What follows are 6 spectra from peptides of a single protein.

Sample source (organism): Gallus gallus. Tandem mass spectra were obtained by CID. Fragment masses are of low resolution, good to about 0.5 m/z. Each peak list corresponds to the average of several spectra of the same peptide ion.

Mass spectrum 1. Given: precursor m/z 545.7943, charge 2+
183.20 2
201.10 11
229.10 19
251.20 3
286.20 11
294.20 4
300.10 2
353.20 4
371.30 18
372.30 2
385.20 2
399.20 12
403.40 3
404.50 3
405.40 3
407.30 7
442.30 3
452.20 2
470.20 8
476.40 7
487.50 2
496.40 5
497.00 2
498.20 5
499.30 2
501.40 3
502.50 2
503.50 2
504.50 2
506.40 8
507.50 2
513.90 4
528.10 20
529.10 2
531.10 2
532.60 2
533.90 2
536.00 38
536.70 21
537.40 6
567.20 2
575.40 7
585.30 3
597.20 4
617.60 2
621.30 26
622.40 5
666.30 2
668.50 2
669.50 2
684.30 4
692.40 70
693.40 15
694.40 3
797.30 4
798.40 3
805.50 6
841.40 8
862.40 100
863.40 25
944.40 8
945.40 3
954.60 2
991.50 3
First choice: VEGLADVIM[Oxidation]K
Confidence: confident
Could also be: n/a
Fragment matches:
294.20	y2
407.30	y3
506.40	y4
621.30	y5
692.40	y6
805.50	y7
862.40	y8
991.50	y9
229.10	b2
286.20	b3
399.20	b4
470.20	b5
585.30	b6
684.30	b7
797.30	b8
944.40	b9
452.20	b5-H2O
567.20	b6-H2O
666.30	b7-H2O
201.10	a2
371.30	a4
536.70	prec-H2O++
507.50	y4 13C
622.40	y5 13C
693.40	y6 13C
863.40	y8 13C
945.40	b9 13C

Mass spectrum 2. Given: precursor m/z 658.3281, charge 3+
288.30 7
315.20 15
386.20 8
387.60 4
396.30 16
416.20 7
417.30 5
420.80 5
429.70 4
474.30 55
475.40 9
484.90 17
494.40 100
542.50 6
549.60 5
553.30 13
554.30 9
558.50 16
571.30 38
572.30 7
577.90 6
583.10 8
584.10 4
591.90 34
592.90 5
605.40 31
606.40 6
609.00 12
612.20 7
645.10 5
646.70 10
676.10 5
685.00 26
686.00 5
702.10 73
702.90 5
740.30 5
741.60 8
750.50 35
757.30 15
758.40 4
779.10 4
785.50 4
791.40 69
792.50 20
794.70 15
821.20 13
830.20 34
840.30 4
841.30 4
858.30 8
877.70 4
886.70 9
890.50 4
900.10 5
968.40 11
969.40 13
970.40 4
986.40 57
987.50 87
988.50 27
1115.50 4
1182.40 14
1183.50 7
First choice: NSIAGQWTQPVWMGELR
Confidence: confident
Could also be: n/a
Fragment matches:
288.30	y2
474.30	y4
605.40	y5
791.40	y6
396.30	y6++
890.50	y7
987.50	y8
494.40	y8++
1115.50	y9
558.50	y9++
609.00	y10++
702.10	y11++
794.70	y13++
830.20	y14++
886.70	y15++
315.20	b3
386.20	b4
571.30	b6
757.30	b7
858.30	b8
429.70	b8++
986.40	b9
542.50	b10++
591.90	b11++
685.00	b12++
750.50	b13++
779.10	b14++
900.10	b16++
553.30	b6-H2O
740.30	b7-NH3
420.80	b8-H2O++
968.40	b9-H2O
484.90	b9-H2O++
583.10	b11-H2O++
475.40	y4 13C
572.30	b6 13C
606.40	y5 13C
758.40	b7 13C
792.50	y6 13C
988.50	y8 13C

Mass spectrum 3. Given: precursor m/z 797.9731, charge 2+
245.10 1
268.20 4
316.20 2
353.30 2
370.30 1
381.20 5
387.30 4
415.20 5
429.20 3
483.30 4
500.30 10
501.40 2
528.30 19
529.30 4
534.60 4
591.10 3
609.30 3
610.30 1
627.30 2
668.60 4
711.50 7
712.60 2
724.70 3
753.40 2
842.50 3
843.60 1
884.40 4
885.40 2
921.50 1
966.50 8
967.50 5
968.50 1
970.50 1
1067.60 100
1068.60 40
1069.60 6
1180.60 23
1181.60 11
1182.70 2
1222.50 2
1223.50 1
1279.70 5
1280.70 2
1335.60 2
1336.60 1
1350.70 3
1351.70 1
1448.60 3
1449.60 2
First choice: FPAVLPQMPLQLIK
Confidence: confident
Could also be: n/a
Fragment matches:
711.50	y6
842.50	y7
1067.60	y9
1180.60	y10
591.10	y10++
1279.70	y11
1350.70	y12
245.10	b2
316.20	b3
415.20	b4
528.30	b5
753.40	b7
884.40	b8
1222.50	b11
1335.60	b12
483.30	y4-H2O
387.30	a4
500.30	a5
529.30	b5 13C
712.60	y6 13C
843.60	y7 13C
885.40	b8 13C
1068.60	y9 13C
1181.60	y10 13C
1223.50	b11 13C
1280.70	y11 13C
1336.60	b12 13C
1351.70	y12 13C

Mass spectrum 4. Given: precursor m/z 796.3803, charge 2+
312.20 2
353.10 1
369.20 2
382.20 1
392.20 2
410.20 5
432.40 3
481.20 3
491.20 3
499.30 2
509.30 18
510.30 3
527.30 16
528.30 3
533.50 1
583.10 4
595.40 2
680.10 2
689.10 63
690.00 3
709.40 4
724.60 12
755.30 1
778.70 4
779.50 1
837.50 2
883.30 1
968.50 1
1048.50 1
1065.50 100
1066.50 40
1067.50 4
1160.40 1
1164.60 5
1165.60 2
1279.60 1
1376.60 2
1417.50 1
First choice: GSAPDVPMQNYGSLR
Confidence: confident
Could also be: n/a
Fragment matches:
432.40	y4
595.40	y5
709.40	y6
837.50	y7
1065.50	y9
1164.60	y10
583.10	y10++
689.10	y12++
724.60	y13++
527.30	b6
410.20	b5-H2O
509.30	b6-H2O
528.30	b6 13C
1066.50	y9 13C
1165.60	y10 13C

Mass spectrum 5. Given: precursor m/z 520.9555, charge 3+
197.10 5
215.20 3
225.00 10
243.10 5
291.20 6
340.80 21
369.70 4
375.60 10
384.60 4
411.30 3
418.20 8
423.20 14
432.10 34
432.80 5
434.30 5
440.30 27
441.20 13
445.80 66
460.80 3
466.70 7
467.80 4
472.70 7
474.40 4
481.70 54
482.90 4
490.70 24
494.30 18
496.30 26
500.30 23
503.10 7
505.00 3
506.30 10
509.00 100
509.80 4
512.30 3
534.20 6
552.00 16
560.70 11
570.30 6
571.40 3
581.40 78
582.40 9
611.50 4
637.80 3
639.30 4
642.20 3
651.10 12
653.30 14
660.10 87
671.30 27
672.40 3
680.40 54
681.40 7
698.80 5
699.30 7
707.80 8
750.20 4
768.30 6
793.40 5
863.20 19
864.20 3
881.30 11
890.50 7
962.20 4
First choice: ELPTETPLVSAYLK
Confidence: confident
Could also be: n/a
Fragment matches:
423.20	y3
494.30	y4
581.40	y5
680.40	y6
340.80	y6++
793.40	y7
890.50	y8
445.80	y8++
496.30	y9++
611.50	y11++
660.10	y12++
570.30	b5
671.30	b6
768.30	b7
881.30	b8
490.70	b9++
552.00	y10-H2O++
653.30	b6-H2O
375.60	b7-H2O++
432.10	b8-H2O++
481.70	b9-H2O++
215.20	a2
560.70	y10++ or b11-H2O++
571.40	b5 13C
582.40	y5 13C
672.40	b6 13C
681.40	y6 13C

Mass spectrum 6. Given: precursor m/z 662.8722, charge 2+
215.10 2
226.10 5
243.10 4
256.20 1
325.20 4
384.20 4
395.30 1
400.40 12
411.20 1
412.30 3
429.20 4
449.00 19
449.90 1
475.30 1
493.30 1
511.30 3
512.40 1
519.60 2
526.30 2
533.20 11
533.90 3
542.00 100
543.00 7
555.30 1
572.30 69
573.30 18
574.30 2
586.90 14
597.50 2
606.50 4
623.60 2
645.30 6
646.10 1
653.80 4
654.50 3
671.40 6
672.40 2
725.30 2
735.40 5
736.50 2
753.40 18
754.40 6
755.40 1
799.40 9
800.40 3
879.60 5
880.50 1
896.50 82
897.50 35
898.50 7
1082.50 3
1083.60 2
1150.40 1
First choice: LEWPKVPSNVR
Confidence: confident
Could also be: n/a
Fragment matches:
572.30	y5
671.40	y6
799.40	y7
400.40	y7++
896.50	y8
449.00	y8++
1082.50	y9
542.00	y9++
606.50	y10++
243.10	b2
429.20	b3
526.30	b4
753.40	b6
879.60	y8-NH3
226.10	b2-NH3
411.20	b3-H2O
735.40	b6-H2O
215.10	a2
533.20	y9-H2O++ or y9-NH3++
653.80	prec-H2O++
573.30	y5 13C
672.40	y6 13C
736.50	b6-H2O 13C
754.40	b6 13C
800.40	y7 13C
880.50	y8-NH3 13C
897.50	y8 13C
1083.60	y9 13C

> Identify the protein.
Vitellogenin-2 (VTG2, P02845).